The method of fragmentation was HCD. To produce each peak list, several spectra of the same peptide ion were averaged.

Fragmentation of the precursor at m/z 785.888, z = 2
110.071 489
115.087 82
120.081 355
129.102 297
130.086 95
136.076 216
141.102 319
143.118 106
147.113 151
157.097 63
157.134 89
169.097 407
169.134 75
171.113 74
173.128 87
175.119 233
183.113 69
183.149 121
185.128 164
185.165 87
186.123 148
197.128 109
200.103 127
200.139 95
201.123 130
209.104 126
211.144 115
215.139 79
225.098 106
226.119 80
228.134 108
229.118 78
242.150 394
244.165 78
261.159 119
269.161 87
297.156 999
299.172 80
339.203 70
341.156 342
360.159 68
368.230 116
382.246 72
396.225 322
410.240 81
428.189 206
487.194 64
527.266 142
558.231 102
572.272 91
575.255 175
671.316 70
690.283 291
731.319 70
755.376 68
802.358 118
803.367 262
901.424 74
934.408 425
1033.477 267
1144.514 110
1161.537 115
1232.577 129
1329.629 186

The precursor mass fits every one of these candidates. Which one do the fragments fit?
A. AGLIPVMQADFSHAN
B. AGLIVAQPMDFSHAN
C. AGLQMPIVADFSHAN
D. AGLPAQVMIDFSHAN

Candidate D: AGLPAQVMIDFSHAN. The matched b and y ions number 6 for A, 6 for B, 6 for C and 13 for D.

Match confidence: 0.99
Peaks accounted for:
y3 341.16
y4 428.19
y5 575.26
y6 690.28
y7 803.37
y8 934.41
y9 1033.48
y10 1161.54
y11 1232.58
y12 1329.63
b3 242.15
b4 339.20
b5 410.24
y5-NH3 558.23
y10-NH3 1144.51
y10-H2O++ 572.27
a5 382.25
int PAQ 297.16
int AQV 299.17
int MID 360.16
int PAQV 396.23
int DFSH 487.19
int PAQVM 527.27
imm(H) 110.07
imm(F) 120.08